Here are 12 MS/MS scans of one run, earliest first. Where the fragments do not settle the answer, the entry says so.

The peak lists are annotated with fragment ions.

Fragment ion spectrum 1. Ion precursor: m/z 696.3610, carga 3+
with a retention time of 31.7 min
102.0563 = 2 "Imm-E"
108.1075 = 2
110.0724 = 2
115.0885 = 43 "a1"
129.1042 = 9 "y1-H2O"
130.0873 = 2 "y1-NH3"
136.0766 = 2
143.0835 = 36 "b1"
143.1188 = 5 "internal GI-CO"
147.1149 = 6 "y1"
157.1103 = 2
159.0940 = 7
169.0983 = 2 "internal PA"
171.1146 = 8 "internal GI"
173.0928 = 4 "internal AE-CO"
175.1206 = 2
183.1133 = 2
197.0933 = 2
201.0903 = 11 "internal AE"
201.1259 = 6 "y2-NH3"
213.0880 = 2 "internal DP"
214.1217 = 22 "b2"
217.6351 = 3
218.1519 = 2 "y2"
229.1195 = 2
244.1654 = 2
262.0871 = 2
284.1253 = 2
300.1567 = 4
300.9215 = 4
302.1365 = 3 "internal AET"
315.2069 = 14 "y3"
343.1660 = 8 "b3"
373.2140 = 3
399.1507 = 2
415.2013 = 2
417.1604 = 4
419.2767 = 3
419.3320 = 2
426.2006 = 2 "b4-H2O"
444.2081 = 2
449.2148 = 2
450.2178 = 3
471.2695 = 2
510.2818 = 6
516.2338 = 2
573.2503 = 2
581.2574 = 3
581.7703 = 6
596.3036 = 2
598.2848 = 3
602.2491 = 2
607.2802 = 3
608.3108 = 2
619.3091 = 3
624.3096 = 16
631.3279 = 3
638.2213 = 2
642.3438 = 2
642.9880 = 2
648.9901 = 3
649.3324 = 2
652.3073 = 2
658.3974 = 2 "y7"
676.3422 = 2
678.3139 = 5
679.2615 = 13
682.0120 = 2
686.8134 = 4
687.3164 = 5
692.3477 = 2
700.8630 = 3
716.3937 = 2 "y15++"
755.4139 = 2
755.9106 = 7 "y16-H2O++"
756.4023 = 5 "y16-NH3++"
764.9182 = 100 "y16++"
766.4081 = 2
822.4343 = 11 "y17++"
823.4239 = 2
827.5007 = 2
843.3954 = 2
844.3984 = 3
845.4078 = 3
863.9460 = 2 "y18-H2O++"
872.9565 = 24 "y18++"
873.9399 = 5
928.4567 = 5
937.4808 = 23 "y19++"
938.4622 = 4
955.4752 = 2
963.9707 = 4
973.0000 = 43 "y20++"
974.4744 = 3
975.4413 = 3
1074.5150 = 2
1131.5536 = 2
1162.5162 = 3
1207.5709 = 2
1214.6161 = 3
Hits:
  (carb)-VAETDPGIRGDTSSGGTKPAK	80%
  none of these	20%
Measured neutral mass: 2086.061 Da

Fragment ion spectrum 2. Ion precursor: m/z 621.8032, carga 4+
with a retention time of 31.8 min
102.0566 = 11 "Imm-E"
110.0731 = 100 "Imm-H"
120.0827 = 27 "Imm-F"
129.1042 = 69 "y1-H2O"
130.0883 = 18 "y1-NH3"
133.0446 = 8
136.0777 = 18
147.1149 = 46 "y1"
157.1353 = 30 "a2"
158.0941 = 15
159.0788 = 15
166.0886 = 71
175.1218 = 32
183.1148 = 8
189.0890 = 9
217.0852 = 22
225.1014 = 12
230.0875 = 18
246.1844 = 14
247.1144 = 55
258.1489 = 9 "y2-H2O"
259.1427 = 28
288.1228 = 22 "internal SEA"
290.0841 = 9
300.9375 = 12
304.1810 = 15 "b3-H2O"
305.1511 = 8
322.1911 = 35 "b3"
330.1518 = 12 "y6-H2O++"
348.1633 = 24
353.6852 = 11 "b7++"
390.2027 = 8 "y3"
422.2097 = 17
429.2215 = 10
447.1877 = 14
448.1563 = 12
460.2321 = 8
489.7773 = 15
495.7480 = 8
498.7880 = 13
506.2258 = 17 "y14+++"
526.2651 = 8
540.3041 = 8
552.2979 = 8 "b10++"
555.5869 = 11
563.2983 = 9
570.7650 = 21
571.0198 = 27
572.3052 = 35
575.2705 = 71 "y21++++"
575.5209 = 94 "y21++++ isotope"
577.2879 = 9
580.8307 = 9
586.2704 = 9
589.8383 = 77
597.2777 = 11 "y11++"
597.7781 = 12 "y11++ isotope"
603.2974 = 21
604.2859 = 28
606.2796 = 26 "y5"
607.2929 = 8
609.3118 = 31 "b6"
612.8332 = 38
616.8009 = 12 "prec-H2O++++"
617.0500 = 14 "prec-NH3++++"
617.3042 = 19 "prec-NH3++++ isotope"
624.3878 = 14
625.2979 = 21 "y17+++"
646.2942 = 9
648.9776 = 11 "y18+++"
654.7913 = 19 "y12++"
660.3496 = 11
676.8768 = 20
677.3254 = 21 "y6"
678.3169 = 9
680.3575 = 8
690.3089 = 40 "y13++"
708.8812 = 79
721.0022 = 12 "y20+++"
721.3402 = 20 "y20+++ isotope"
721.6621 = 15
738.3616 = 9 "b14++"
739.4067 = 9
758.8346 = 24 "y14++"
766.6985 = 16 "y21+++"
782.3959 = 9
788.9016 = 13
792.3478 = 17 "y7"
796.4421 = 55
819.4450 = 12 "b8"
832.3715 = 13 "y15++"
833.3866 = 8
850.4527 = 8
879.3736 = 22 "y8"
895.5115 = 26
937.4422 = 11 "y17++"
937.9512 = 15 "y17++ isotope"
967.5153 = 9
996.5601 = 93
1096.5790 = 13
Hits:
  AIHSEAPIFHAN(deam)GEKSDASENEK picked at isotope +2	90%
Calculated monoisotopic mass: 2481.1408 Da
Protein: PTS fructose transporter subunit IIC (CKN69_07615, A0A7Z8CYA2)
Measured neutral mass: 2483.184 Da (M+2 peak)

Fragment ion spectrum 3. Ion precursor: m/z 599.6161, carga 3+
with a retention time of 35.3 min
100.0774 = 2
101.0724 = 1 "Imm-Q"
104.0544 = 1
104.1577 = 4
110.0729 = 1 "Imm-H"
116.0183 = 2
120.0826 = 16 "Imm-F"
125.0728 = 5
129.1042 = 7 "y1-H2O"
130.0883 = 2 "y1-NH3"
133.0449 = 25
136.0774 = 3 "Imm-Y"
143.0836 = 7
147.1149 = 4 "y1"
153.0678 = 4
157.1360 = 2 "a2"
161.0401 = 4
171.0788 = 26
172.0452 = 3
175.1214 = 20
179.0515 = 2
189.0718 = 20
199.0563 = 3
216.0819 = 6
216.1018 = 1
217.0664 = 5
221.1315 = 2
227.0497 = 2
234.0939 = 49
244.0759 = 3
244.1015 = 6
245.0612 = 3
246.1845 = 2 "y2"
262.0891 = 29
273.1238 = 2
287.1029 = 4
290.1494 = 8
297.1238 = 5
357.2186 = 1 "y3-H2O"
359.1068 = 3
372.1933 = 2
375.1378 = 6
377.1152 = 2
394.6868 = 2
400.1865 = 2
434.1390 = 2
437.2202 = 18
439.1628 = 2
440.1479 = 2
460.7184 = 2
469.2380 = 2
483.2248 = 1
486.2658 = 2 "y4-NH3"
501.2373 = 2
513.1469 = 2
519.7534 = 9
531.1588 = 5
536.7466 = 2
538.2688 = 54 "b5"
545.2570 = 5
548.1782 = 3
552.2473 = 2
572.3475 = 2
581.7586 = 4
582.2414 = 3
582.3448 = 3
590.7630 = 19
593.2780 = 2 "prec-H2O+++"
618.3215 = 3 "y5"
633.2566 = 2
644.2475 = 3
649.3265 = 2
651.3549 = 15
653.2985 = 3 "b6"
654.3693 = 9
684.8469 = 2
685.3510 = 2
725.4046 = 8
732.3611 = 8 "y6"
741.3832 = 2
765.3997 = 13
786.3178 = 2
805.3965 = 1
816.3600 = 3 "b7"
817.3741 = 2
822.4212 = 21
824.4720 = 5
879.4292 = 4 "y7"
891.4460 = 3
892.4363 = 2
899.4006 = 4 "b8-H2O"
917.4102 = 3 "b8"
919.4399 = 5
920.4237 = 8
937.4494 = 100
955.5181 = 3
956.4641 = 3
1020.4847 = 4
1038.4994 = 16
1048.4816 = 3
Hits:
  IAEHSDYTFNDQEVK picked at isotope +1	99%
Calculated monoisotopic mass: 1794.8061 Da
Protein: ABC transporter domain-containing protein (CKN69_01415, A0A2R7ZYK5)
Measured neutral mass: 1795.826 Da (M+1 peak)

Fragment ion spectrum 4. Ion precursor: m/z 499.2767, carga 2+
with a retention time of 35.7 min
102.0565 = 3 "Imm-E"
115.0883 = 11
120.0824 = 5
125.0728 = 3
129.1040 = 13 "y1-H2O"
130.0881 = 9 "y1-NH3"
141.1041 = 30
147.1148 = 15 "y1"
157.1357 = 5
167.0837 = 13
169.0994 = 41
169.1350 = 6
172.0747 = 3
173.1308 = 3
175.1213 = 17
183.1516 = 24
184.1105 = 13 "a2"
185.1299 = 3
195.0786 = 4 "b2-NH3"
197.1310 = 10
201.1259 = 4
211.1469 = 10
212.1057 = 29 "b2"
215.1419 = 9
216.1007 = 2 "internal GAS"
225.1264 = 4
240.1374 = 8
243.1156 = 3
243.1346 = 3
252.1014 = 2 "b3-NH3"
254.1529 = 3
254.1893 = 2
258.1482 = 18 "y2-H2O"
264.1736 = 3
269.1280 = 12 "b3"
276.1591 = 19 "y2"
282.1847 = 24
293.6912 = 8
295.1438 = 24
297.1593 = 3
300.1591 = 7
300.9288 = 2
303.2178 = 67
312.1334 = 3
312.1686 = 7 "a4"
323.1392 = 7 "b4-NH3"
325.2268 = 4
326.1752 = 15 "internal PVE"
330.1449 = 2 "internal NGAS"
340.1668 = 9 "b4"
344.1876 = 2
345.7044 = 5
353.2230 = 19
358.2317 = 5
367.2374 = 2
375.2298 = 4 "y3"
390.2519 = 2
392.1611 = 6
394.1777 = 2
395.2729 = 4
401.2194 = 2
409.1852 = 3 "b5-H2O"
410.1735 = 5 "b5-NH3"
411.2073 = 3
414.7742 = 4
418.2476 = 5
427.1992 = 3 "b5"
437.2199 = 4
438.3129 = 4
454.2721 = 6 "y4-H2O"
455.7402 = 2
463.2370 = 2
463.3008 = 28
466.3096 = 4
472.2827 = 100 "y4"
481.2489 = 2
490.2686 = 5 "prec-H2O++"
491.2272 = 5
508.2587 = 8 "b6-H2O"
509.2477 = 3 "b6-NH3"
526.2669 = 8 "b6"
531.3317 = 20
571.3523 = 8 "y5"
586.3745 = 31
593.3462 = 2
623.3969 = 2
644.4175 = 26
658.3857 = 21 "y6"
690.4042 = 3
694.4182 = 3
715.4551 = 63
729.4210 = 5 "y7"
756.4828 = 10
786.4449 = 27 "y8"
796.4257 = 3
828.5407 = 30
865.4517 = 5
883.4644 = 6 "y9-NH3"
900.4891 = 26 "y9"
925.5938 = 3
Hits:
  PNGASVPVEK	99%
Calculated monoisotopic mass: 996.5240 Da
Measured neutral mass: 996.539 Da

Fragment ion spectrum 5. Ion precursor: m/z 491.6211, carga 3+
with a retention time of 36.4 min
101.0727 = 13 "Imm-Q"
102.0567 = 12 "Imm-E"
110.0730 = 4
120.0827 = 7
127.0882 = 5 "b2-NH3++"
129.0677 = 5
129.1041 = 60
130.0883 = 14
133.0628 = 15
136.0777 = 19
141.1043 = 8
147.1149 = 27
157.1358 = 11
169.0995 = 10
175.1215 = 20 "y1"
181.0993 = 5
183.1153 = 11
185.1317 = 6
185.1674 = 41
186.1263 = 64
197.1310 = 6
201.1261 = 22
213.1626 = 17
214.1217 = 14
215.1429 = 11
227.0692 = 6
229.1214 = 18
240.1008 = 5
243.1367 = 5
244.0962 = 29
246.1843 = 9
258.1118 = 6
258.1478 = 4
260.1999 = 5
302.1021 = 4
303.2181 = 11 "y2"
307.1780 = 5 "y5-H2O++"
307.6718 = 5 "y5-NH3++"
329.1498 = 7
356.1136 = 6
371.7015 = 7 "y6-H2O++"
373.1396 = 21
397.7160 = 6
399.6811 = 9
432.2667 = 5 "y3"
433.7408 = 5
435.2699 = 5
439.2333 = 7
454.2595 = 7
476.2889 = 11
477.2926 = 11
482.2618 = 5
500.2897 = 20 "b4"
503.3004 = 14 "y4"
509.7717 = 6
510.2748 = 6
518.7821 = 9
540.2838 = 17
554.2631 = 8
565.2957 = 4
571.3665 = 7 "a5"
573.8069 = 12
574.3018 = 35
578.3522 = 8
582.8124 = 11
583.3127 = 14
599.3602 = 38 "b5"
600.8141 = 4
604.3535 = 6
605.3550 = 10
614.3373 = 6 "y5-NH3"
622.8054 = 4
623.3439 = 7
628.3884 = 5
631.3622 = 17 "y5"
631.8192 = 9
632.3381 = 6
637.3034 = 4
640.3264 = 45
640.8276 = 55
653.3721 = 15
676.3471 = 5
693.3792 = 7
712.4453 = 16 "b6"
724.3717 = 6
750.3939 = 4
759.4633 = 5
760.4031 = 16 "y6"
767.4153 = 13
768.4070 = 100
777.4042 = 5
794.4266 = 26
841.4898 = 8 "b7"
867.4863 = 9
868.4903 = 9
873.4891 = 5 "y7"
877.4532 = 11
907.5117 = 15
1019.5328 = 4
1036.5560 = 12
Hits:
  RLETVLEQAEKR picked at isotope +1	90%
Calculated monoisotopic mass: 1470.8154 Da
Protein: Putative competence-damage inducible protein (cinA, A0A7Z8G3Z2)
Measured neutral mass: 1471.841 Da (M+1 peak)

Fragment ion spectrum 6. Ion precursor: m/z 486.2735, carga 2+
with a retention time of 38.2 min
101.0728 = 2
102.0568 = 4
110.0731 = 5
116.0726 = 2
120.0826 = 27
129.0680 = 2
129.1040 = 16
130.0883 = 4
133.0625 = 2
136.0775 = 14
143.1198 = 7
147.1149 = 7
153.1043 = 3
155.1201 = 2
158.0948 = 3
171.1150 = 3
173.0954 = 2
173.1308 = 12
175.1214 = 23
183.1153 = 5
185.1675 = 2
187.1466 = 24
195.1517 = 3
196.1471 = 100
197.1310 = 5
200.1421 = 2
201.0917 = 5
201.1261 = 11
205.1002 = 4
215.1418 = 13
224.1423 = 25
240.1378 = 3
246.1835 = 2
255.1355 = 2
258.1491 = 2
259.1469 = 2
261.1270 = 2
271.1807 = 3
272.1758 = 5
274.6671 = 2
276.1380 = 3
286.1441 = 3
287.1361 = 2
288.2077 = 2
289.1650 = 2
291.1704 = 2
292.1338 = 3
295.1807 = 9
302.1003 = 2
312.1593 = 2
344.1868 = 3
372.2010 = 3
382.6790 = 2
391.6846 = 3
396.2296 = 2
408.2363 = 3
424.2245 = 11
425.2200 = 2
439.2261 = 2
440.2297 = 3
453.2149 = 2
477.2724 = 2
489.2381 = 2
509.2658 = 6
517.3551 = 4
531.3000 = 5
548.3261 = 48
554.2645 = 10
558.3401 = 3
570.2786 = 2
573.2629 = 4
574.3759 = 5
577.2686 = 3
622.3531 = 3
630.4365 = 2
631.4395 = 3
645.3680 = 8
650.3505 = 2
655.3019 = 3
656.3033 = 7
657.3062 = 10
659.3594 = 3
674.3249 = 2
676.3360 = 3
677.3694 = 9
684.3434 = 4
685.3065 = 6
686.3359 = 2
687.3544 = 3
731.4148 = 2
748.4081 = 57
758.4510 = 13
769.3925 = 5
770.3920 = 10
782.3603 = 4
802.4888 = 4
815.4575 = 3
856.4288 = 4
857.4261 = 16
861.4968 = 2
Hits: no peptide assigned
Measured neutral mass: 970.532 Da

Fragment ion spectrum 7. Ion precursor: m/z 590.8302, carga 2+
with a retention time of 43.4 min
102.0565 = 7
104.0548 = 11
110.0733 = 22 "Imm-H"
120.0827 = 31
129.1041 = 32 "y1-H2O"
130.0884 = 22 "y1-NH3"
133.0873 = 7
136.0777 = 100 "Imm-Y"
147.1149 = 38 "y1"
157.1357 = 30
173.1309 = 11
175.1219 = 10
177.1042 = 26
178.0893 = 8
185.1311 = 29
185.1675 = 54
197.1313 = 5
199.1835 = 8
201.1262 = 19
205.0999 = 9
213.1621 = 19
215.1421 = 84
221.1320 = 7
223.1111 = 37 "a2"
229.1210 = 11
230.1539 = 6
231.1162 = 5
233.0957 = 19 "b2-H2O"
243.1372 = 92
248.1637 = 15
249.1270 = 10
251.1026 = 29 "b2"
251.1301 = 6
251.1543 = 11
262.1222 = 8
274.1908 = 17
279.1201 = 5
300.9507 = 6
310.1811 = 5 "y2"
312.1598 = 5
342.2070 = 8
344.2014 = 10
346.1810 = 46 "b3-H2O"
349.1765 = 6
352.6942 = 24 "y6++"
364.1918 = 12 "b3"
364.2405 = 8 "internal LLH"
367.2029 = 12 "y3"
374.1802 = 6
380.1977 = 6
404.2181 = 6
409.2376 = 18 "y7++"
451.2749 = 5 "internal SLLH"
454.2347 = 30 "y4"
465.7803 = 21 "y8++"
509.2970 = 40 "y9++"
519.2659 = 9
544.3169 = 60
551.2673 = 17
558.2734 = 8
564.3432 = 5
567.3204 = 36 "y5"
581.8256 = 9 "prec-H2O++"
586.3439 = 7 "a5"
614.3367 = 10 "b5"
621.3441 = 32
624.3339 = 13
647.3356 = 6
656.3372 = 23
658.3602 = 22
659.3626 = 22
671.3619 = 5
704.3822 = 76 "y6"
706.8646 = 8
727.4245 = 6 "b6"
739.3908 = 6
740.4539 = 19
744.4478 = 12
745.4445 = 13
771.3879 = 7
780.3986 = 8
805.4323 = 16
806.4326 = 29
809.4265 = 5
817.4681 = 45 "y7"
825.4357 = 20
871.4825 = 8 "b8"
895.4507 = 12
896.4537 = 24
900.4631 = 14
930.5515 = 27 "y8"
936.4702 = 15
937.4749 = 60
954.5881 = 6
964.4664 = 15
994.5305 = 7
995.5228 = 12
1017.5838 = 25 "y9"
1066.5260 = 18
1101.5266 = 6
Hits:
  YSLLHLSGYK	99%
Calculated monoisotopic mass: 1179.6288 Da
Protein: Transketolase (tkt, A0AAW8R8E8)
Measured neutral mass: 1179.646 Da

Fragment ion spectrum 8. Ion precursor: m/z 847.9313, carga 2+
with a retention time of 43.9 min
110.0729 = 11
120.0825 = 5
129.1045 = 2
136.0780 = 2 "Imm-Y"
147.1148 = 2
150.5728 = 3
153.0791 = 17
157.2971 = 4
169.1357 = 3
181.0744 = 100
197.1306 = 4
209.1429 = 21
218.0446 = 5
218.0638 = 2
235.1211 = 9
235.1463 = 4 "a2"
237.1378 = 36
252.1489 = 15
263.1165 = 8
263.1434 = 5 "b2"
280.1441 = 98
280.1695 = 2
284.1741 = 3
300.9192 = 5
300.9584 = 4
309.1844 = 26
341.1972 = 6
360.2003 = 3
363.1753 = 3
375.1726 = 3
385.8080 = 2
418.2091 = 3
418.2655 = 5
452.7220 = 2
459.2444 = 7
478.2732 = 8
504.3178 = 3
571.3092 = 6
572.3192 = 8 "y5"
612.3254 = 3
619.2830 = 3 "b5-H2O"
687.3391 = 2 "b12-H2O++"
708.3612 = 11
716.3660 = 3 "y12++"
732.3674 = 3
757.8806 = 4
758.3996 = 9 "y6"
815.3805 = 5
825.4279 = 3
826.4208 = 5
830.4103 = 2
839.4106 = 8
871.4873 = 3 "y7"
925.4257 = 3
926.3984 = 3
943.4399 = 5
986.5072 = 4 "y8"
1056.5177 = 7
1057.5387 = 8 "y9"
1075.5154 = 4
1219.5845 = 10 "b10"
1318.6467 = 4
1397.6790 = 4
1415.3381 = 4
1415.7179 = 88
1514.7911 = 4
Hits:
  YVMDKADIWPATQR picked at isotope +1	65%
  none of these	35%
Measured neutral mass: 1693.848 Da (M+1 peak)

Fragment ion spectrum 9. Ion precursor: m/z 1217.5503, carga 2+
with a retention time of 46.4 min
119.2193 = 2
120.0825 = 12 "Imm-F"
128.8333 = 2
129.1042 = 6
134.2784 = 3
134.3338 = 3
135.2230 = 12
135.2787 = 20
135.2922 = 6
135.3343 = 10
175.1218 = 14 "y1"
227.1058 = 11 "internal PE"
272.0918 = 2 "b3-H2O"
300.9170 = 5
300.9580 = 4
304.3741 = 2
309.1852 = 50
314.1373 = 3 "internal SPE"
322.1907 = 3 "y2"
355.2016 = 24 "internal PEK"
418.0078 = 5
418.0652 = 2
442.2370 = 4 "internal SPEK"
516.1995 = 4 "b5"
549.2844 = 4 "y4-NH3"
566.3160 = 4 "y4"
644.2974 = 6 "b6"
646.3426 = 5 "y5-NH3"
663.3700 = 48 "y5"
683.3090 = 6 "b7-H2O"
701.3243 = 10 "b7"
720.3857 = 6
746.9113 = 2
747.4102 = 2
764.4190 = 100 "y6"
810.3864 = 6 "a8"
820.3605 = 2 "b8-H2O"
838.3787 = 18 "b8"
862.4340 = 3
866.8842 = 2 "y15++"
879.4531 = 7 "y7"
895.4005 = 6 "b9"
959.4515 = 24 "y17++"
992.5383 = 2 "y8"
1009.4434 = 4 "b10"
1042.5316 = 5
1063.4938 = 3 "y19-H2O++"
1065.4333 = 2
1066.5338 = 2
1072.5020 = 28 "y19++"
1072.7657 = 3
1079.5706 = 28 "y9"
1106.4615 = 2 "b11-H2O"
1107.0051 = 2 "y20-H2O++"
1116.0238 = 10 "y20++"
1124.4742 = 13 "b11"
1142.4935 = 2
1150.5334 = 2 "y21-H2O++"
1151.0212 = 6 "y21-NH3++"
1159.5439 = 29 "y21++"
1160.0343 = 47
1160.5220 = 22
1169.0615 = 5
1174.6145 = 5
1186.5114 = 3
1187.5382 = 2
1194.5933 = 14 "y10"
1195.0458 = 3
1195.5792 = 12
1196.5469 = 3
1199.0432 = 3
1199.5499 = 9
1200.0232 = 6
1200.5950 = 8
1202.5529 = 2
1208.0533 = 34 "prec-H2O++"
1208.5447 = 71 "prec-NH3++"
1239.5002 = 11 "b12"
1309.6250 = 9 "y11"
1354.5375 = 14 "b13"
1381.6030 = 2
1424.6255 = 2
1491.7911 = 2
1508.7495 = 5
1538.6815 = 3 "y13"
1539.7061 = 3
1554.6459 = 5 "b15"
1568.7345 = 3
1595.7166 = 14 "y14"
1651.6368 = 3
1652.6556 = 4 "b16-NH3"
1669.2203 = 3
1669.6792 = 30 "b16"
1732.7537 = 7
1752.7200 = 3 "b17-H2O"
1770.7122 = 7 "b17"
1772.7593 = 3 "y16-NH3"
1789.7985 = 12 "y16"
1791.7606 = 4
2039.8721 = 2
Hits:
  DSSPEKGHGNDDDSLDTPPFFR picked at isotope +1	99%
Calculated monoisotopic mass: 2432.0517 Da
Protein: Cell division protein FtsZ (ftsZ, A0AAW8R9A9)
Measured neutral mass: 2433.086 Da (M+1 peak)

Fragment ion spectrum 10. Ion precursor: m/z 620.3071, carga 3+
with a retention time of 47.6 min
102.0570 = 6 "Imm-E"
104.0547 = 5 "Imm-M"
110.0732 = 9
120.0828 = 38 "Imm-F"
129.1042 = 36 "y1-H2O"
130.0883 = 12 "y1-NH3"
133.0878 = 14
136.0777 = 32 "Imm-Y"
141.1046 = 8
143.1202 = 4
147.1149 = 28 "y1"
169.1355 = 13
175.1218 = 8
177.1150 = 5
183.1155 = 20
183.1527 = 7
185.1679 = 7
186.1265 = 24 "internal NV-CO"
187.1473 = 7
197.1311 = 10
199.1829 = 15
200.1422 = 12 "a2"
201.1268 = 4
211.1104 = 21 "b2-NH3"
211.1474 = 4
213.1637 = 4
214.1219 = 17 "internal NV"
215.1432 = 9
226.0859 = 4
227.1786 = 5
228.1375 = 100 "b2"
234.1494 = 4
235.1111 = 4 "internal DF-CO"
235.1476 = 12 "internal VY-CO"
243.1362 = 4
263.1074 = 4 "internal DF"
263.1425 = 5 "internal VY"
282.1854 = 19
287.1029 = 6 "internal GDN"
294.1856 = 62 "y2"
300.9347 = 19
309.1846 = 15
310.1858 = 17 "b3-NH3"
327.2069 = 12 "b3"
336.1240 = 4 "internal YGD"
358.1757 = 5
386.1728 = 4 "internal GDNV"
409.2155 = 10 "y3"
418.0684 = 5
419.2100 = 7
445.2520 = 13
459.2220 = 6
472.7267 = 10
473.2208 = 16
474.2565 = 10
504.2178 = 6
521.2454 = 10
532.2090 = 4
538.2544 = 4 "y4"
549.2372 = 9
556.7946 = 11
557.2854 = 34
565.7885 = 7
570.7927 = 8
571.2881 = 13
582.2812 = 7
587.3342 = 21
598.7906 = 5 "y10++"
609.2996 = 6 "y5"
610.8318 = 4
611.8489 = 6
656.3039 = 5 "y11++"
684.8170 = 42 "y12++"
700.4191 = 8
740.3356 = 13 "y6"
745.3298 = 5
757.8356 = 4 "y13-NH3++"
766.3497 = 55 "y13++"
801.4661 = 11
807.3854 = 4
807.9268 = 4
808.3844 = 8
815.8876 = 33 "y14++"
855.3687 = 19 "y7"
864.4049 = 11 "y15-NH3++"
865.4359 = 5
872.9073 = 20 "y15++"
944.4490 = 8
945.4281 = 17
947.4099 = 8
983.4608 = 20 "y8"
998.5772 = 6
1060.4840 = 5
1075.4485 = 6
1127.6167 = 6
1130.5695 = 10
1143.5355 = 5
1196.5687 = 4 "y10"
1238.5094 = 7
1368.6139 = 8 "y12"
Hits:
  INVYGDNVKDMAEDFK picked at isotope +1	99%
Calculated monoisotopic mass: 1856.8615 Da
Protein: Uncharacterized protein (CKN69_07430, A0A2R7ZQK5)
Measured neutral mass: 1857.899 Da (M+1 peak)

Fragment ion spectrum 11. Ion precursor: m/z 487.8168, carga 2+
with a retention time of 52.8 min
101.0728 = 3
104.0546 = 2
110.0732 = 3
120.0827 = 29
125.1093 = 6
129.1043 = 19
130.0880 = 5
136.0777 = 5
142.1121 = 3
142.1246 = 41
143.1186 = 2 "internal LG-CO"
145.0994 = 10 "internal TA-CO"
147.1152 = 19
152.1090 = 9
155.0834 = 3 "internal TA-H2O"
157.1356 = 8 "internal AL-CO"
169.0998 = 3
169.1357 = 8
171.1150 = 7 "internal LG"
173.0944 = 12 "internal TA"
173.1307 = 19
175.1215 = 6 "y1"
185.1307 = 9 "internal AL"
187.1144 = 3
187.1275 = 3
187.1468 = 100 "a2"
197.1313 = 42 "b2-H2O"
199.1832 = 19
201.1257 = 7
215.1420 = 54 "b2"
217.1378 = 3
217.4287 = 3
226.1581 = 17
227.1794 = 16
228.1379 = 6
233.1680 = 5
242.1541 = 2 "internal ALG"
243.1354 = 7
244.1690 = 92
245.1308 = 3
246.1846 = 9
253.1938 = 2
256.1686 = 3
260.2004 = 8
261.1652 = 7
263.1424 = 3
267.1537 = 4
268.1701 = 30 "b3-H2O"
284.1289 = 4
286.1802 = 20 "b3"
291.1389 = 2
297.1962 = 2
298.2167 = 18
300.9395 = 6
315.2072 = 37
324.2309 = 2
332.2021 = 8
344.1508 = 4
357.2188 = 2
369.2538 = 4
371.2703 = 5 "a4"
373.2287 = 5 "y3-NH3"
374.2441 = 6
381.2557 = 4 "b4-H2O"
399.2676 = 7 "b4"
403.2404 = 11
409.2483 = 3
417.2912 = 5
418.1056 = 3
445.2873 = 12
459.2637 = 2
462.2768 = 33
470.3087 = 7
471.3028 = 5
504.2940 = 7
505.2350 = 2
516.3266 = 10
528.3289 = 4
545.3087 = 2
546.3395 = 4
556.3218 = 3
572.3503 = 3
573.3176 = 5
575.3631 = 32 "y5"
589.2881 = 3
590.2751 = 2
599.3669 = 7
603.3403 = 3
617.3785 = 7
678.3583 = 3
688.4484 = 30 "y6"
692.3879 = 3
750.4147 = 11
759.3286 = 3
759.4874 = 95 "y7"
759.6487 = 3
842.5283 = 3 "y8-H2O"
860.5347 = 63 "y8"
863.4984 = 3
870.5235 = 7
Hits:
  LTALGKSKR picked at isotope +1	95%
Calculated monoisotopic mass: 972.6080 Da
Measured neutral mass: 973.619 Da (M+1 peak)

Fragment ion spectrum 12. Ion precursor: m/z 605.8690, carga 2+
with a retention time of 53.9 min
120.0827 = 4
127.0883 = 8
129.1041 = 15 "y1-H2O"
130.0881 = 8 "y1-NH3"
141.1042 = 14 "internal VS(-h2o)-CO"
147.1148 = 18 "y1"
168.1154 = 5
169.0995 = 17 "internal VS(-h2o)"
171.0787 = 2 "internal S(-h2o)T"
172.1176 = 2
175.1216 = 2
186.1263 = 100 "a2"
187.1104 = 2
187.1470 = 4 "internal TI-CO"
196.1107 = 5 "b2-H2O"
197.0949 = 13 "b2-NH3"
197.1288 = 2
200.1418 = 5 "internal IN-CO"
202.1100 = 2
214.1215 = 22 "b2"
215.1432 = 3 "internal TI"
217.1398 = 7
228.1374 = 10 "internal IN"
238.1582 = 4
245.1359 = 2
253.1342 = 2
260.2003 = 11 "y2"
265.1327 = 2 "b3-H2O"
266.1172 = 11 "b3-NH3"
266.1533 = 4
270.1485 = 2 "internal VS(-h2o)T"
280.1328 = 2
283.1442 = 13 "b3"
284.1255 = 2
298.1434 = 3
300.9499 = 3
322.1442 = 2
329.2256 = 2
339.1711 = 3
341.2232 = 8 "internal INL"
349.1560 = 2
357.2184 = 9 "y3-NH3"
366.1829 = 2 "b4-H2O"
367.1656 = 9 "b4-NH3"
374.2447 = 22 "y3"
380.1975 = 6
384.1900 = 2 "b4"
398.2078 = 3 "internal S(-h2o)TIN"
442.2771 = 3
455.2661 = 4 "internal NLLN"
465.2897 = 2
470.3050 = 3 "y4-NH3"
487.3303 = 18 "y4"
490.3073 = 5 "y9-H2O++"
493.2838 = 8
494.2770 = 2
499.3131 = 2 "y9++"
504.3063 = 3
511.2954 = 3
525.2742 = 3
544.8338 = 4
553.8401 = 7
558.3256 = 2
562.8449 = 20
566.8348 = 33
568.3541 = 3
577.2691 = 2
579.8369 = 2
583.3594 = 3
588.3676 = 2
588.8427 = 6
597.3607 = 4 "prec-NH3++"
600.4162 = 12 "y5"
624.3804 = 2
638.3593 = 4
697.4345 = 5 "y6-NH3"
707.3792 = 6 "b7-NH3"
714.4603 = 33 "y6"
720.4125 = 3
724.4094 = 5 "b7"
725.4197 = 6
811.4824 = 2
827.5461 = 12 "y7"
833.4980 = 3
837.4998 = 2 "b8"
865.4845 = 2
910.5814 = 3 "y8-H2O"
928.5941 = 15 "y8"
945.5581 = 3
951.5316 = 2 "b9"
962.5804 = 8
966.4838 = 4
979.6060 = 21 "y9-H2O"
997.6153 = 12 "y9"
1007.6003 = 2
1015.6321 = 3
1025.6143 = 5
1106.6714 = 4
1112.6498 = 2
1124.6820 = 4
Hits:
  NVS(-h2o)TINLLNIK	90%
Calculated monoisotopic mass: 1209.7081 Da
Measured neutral mass: 1209.723 Da

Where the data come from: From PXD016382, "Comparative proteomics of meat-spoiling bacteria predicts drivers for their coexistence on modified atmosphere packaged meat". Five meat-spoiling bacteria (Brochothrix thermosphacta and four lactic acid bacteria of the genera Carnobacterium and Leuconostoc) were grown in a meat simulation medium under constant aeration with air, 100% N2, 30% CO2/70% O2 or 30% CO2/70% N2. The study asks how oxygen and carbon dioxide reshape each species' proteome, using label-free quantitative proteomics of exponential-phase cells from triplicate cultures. The sample: material: bacterial cells; medium: meat simulation medium; time: exponential growth phase. The protease used was trypsin. Instrument: Q Exactive HF-X, HCD.